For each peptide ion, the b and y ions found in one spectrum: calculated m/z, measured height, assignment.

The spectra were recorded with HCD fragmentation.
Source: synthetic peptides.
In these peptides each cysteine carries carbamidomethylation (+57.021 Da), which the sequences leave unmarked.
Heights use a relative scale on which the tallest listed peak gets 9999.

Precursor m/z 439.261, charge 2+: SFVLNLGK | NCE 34
147.113 (1777) [y1]
204.134 (5956) [y2]
235.108 (7153) [b2]
317.218 (6157) [y3]
431.261 (6147) [y4]
544.345 (8276) [y5]
643.414 (9999) [y6]

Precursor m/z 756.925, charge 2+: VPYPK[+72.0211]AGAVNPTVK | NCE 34
147.113 (1682) [y1]
197.128 (3786) [b2]
246.181 (1014) [y2]
360.192 (1161) [b3]
444.282 (2470) [y4]
457.245 (391) [b4]
528.806 (261) [y10++]
558.325 (1109) [y5]
577.332 (9999) [y11++]
657.393 (292) [y6]
658.864 (877) [y12++]
707.390 (390) [y13++]
728.398 (322) [b6]
785.452 (2401) [y8]
856.489 (3625) [y9]
955.525 (643) [b9]
1056.605 (1211) [y10]
1069.568 (1659) [b10]
1153.658 (6420) [y11]
1316.721 (1350) [y12]

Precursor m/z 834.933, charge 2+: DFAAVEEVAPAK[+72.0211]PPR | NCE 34
175.119 (1639) [y1]
263.103 (2563) [b2]
272.172 (254) [y2]
334.140 (5371) [b3]
369.224 (3982) [y3]
405.177 (3740) [b4]
504.245 (1021) [b5]
569.341 (485) [y4]
633.288 (653) [b6]
640.378 (196) [y5]
737.430 (9999) [y6]
762.330 (842) [b7]
808.468 (6445) [y7]
861.399 (154) [b8]
907.536 (3364) [y8]
1036.579 (2566) [y9]
1165.621 (4751) [y10]
1264.690 (1791) [y11]
1335.727 (569) [y12]

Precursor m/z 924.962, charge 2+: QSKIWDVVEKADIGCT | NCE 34
120.066 (635) [y1]
216.098 (4443) [b2]
280.096 (8412) [y2]
337.118 (2063) [y3]
344.193 (5239) [b3]
450.202 (1745) [y4]
457.277 (9999) [b4]
543.285 (4602) [b9++]
607.332 (1428) [b10++]
643.356 (3332) [b5]
700.364 (1428) [b12++]
758.383 (2856) [b6]
764.361 (7299) [y7]
857.452 (1428) [b7]
893.403 (5078) [y8]
992.472 (3174) [y9]
1085.563 (952) [b9]
1091.540 (2221) [y10]
1206.567 (3332) [y11]
1392.646 (5556) [y12]

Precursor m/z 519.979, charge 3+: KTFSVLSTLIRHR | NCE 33
175.119 (3601) [y1]
230.150 (600) [b2]
312.178 (600) [y2]
377.218 (100) [b3]
398.251 (200) [y6++]
441.767 (500) [y7++]
468.279 (200) [y3]
498.309 (1200) [y8++]
547.843 (1100) [y9++]
591.359 (3401) [y10++]
664.893 (8500) [y11++]
692.409 (200) [b12++]
715.417 (9999) [y12++]
882.527 (100) [y7]

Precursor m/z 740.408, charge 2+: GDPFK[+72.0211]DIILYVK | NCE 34
147.113 (8144) [y1]
173.056 (2059) [b2]
246.181 (5532) [y2]
270.108 (2622) [b3]
409.245 (6767) [y3]
522.329 (4499) [y4]
605.858 (1389) [y9++]
617.293 (1975) [b5]
635.413 (2304) [y5]
654.384 (8246) [y10++]
732.320 (971) [b6]
748.497 (2654) [y6]
863.524 (7284) [y7]
1063.640 (9999) [y8]
1210.708 (5786) [y9]
1307.761 (1493) [y10]

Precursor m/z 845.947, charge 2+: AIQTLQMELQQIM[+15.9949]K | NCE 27
147.113 (2285) [y1]
185.128 (3142) [b2]
294.148 (4284) [y2]
313.187 (4570) [b3]
407.232 (2856) [y3]
414.235 (4855) [b4]
527.319 (2285) [b5]
535.291 (4284) [y4]
582.791 (571) [y9++]
655.377 (857) [b6]
663.349 (3142) [y5]
753.886 (1142) [y12++]
776.433 (3427) [y6]
786.418 (1142) [b7]
905.476 (4855) [y7]
915.460 (1428) [b8]
1036.517 (9140) [y8]
1164.575 (9999) [y9]
1277.659 (3999) [y10]
1284.662 (571) [b11]
1378.707 (4570) [y11]

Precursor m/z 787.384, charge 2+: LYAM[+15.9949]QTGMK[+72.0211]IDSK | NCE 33
147.113 (3991) [y1]
234.145 (8695) [y2]
277.155 (7939) [b2]
348.192 (5244) [b3]
349.172 (6284) [y3]
462.256 (3352) [y4]
495.227 (1482) [b4]
613.791 (1044) [y10++]
662.372 (3315) [y5]
793.412 (2356) [y6]
850.434 (9999) [y7]
951.482 (8041) [y8]
1079.540 (3711) [y9]
1226.576 (1780) [y10]
1297.613 (1346) [y11]

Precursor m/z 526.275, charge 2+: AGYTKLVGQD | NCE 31
129.066 (4599) [b2]
134.045 (4699) [y1]
262.103 (1899) [y2]
292.129 (1800) [b3]
319.125 (3200) [y3]
393.177 (1999) [b4]
395.727 (800) [b8++]
418.193 (1700) [y4]
462.245 (1100) [y8++]
521.272 (1500) [b5]
531.277 (1200) [y5]
634.356 (3999) [b6]
659.372 (3501) [y6]
733.424 (8598) [b7]
760.420 (9999) [y7]
790.446 (5400) [b8]
918.504 (700) [b9]
923.483 (2199) [y8]
980.505 (2199) [y9]

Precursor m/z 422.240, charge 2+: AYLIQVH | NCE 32
156.077 (9999) [y1]
235.108 (4199) [b2]
255.145 (6098) [y2]
348.192 (700) [b3]
383.204 (2400) [y3]
496.288 (4799) [y4]
609.372 (3899) [y5]

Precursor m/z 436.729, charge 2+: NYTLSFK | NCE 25
147.113 (900) [y1]
278.114 (1899) [b2]
294.181 (1300) [y2]
298.176 (100) [y5++]
379.161 (300) [b3]
379.708 (500) [y6++]
381.213 (3100) [y3]
494.297 (3300) [y4]
595.345 (9999) [y5]
758.408 (1500) [y6]

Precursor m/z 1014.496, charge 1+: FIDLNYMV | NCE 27
249.127 (1000) [y2]
261.160 (1800) [b2]
376.187 (7797) [b3]
412.190 (400) [y3]
489.271 (1800) [b4]
526.233 (1300) [y4]
603.314 (4699) [b5]
766.377 (9999) [b6]
897.417 (2300) [b7]

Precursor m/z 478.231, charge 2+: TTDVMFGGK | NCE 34
147.113 (4770) [y1]
203.103 (4074) [b2]
204.134 (2702) [y2]
261.156 (7958) [y3]
318.130 (1579) [b3]
408.224 (9687) [y4]
539.265 (7494) [y5]
638.333 (5556) [y6]
753.360 (9999) [y7]
854.408 (2756) [y8]

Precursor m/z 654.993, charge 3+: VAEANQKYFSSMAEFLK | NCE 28
147.113 (1400) [y1]
171.113 (6601) [b2]
260.197 (1200) [y2]
300.155 (1899) [b3]
369.696 (200) [y6++]
371.193 (900) [b4]
407.265 (1300) [y3]
413.212 (200) [y7++]
452.730 (200) [b8++]
456.728 (200) [y8++]
485.235 (200) [b5]
526.264 (200) [b9++]
536.308 (800) [y4]
607.345 (3100) [y5]
613.294 (1100) [b6]
675.842 (800) [y11++]
738.385 (1700) [y6]
739.871 (400) [y12++]
741.389 (700) [b7]
796.893 (2199) [y13++]
825.417 (3100) [y7]
832.411 (4699) [y14++]
896.932 (9999) [y15++]
904.452 (1400) [b8]
912.450 (5497) [y8]
932.451 (8398) [y16++]
1051.521 (400) [b9]
1059.518 (2900) [y9]
1222.581 (2800) [y10]
1225.585 (200) [b11]
1350.676 (200) [y11]